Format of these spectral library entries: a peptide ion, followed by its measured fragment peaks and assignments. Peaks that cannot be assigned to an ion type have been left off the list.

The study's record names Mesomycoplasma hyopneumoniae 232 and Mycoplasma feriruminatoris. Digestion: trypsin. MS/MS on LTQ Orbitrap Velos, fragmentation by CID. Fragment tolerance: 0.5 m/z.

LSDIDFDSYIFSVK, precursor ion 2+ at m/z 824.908
316.08   16.2 "b_3"
333.27   8.3 "y_3"
401.25   17.0 "a_4"
429.27   5.9 "b_4"
480.26   20.9 "y_4"
481.26   4.9 "y_4 M+1"
526.34   5.6 "b_5-H2O"
544.29   12.3 "b_5"
593.35   14.9 "y_5"
594.52   3.1 "y_5 M+1"
663.39   2.9 "a_6"
673.38   5.2 "b_6-H2O"
691.34   9.3 "b_6"
756.44   16.8 "y_6"
757.54   3.2 "y_6 M+1"
768.38   7.8 "y_13(2+)"
788.49   4.5 "b_7-H2O"
843.48   29.2 "y_7"
844.50   8.7 "y_7 M+1"
958.51   66.0 "y_8"
959.52   16.7 "y_8 M+1"
1038.57   3.4 "b_9-H2O"
1105.60   57.9 "y_9"
1106.61   26.0 "y_9 M+1"
1151.65   3.8 "b_10-H2O"
1169.58   6.2 "b_10"
1202.60   4.0 "y_10-H2O"
1220.64   100.0 "y_10"
1221.65   39.6 "y_10 M+1"
1333.70   11.9 "y_11"
1334.82   5.4 "y_11 M+1"
1448.75   13.9 "y_12"
1449.82   8.9 "y_12 M+1"
1484.84   2.8 "b_13-H2O"
1502.79   2.6 "b_13"
1535.90   3.3 "y_13"
Assignment confidence: almost certain